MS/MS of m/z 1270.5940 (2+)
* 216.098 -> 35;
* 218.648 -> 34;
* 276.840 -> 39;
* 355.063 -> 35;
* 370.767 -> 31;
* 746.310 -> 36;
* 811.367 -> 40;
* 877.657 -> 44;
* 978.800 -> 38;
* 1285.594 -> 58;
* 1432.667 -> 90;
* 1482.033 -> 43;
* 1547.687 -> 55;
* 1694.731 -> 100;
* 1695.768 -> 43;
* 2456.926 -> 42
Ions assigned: 1285.594 [y(11)] | 1432.667 [y(12) +F] | 1547.687 [y(13) +D] | 1694.731 [y(14) +F] | 216.098 [b(2) +NT]
Proposed peptide: NTTDVTTLFDFC[Carbamidomethyl]FAENGLTAFR
How sure: 60%

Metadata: Sample origin: Aspergillus brasiliensis CBS 101740. Proteins briefly migrated in SDS-PAGE, excised as a single band, cysteines alkylated, trypsin digested; label-free LC-MS/MS on a Q Exactive HF. The sample: strain: CBS 101740; material: conidia; treatment: pulsed light; dose: 1.24 J/cm2. Digestion protease: trypsin. These spectra were measured on Q Exactive HF.